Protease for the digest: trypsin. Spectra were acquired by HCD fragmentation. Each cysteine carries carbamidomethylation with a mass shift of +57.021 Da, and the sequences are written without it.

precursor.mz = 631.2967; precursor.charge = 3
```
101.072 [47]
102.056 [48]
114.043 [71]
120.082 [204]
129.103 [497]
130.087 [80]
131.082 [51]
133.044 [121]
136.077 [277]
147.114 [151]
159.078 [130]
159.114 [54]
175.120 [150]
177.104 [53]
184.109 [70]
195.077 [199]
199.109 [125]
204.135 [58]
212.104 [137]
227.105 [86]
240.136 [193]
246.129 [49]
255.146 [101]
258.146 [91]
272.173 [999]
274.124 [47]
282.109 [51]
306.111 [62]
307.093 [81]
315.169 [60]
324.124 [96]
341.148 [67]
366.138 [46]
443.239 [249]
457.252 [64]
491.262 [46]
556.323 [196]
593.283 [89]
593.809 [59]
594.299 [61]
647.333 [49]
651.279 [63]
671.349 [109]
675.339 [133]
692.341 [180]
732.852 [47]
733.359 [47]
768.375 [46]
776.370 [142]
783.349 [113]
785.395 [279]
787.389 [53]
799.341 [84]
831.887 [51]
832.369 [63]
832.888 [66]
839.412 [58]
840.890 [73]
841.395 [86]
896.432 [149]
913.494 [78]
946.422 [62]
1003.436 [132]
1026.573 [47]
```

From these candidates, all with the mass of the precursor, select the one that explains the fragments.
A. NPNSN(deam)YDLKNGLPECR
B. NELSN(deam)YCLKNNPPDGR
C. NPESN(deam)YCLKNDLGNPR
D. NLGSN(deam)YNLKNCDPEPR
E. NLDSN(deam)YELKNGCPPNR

C - NPESN(deam)YCLKNDLGNPR.

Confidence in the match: 0.99
Matched peaks: 102.056 (immonium E), 133.044 (immonium C(cam)), 136.077 (immonium Y), 175.120 (y1), 184.109 (a2), 195.077 (b2-NH3), 199.109 (int(PE-CO)), 212.104 (b2), 227.105 (int(PE)), 246.129 (int(CL-CO)), 255.146 (y2-NH3), 272.173 (y2), 274.124 (int(CL)), 324.124 (b3-NH3), 341.148 (b3), 443.239 (y4), 457.252 (y8²⁺), 556.323 (y5), 593.283 (y15³⁺), 593.809 (y10²⁺), 671.349 (y6), 675.339 (y11²⁺), 732.852 (y12²⁺), 733.359 (y12²⁺ 13C), 768.375 (y7-NH3), 776.370 (y13²⁺), 785.395 (y7), 831.887 (y14-H2O²⁺), 840.890 (y14²⁺), 841.395 (y14²⁺ 13C), 913.494 (y8), 1026.573 (y9)